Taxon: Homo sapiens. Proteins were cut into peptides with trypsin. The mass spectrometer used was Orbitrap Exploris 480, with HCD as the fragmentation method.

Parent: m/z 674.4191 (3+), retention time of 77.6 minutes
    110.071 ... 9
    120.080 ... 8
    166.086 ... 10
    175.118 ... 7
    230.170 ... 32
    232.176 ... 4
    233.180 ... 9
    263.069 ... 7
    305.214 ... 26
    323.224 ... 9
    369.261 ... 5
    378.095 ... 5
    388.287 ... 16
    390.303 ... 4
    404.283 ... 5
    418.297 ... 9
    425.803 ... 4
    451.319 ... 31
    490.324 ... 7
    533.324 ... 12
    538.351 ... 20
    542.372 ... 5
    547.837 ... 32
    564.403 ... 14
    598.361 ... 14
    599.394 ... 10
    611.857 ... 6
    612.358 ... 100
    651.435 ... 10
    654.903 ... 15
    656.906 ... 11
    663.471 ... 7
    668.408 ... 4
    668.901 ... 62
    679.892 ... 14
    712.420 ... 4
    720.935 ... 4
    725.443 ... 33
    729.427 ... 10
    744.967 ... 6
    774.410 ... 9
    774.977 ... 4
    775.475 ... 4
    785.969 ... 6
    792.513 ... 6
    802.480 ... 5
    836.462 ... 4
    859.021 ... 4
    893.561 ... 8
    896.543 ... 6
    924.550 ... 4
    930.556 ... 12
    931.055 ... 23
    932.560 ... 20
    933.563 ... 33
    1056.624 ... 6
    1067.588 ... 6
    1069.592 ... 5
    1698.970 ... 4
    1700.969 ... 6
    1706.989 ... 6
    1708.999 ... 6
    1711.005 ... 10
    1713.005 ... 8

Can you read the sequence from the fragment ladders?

Since the precursor at m/z 674.4191 has charge 3+, its neutral mass is 2020.235 Da.

y ions, from the C-terminus, starting at water plus a proton (19.018):
y1 451.319: +432.301 = K(+304.21)
y2 564.403: +113.084 = L/I
y3 663.471: +99.068 = V
y4 792.513: +129.042 = E
y5 893.561: +101.048 = T
y6 1056.624: +163.063 = Y
Last y ion to MH+: 964.62 = an unresolved gap

Reading from the N-terminal end, the b series starts at a proton (1.007):
b1 418.297: +417.290 = L/I with the terminal +304.21
b2 533.324: +115.027 = D

The complement of y 1056.624 lies 432.30 from b 533.324: K(+304.21)

The matched peptide is (+304.21)-IDK(+304.21)YTEVLK(+304.21), calculated mass 2020.239 Da. Note that the steps do not separate L from I.

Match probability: 0.99
Annotation: 305.214 -> whole tag; 390.303 -> a1; 418.297 -> b1; 451.319 -> y1; 533.324 -> b2; 564.403 -> y2; 663.471 -> y3; 679.892 -> b6++; 729.427 -> b7++; 744.967 -> y7++; 785.969 -> b8++; 792.513 -> y4; 802.480 -> y8++; 893.561 -> y5; 1056.624 -> y6